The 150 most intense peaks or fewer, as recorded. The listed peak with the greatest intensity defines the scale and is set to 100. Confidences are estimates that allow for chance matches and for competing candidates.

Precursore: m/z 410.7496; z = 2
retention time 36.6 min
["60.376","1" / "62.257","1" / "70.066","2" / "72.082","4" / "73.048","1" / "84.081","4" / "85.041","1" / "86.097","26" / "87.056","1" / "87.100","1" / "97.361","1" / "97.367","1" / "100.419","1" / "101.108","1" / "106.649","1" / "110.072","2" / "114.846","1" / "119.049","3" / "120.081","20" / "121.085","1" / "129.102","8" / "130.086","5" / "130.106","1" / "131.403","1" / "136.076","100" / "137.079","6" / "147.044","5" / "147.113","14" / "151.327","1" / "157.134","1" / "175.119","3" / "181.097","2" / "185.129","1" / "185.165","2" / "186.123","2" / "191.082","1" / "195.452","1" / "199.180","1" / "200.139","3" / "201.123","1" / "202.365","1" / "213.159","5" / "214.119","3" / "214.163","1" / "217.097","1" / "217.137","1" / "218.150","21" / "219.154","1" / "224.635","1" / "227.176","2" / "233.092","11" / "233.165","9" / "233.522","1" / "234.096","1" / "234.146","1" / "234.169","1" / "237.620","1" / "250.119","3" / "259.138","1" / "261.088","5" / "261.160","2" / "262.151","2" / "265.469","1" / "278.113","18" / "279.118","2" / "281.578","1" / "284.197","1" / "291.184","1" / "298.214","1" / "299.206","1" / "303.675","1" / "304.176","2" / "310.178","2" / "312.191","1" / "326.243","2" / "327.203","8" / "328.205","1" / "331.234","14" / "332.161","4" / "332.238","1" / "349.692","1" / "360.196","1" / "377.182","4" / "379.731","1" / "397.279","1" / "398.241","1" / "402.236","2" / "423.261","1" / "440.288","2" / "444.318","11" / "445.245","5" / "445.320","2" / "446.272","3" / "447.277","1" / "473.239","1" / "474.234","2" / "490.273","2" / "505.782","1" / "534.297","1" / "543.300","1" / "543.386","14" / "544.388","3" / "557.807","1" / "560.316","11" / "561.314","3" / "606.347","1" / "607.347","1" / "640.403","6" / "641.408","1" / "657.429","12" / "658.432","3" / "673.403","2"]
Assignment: YNVLIAK
Confidence in the match: 99%
Close rivals: none
Mods: none
Calculated mass: 819.4854 Da
Intensity explained: 73%
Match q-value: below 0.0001
Protein match: Small ribosomal subunit protein uS15 (rpsO, A1B5Q0)
Protein positions: 78-84
Taxon: Paracoccus denitrificans
Order not fixed by the main ion series: none
Assigned peaks:
147.113 y1
218.150 y2
331.234 y3
444.318 y4
543.386 y5
657.429 y6
278.113 b2
377.182 b3
129.102 y1-H2O
130.086 y1-NH3
200.139 y2-H2O
201.123 y2-NH3
640.403 y6-NH3
261.088 b2-NH3
473.239 b4-NH3
250.119 a2
402.236 parent-NH3²⁺
157.134 internal-IA-CO
185.129 internal-IA
185.165 internal-VL-CO
186.123 internal-NV-CO
199.180 internal-LI-CO
213.159 internal-VL
214.119 internal-NV
227.176 internal-LI
298.214 internal-LIA
326.243 internal-VLI
327.203 internal-NVL
397.279 internal-VLIA
440.288 internal-NVLI
72.082 immonium V
84.081 immonium K-NH3
86.097 immonium L/I
87.056 immonium N
101.108 immonium K
136.076 immonium Y
87.100 immonium L/I iso1
130.106 y1-H2O iso1
137.079 immonium Y iso1
214.163 internal-VL iso1
219.154 y2 iso1
279.118 b2 iso1
328.205 internal-NVL iso1
332.238 y3 iso1
445.320 y4 iso1
544.388 y5 iso1
641.408 y6-NH3 iso1
658.432 y6 iso1

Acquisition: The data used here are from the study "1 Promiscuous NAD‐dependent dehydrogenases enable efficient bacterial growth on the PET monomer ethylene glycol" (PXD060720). Species sampled: Paracoccus denitrificans SD1. Experimental condition: material: cells. Peptides were produced with trypsin as the protease. Fragmentation by HCD; spectra measured on Orbitrap Exploris 480.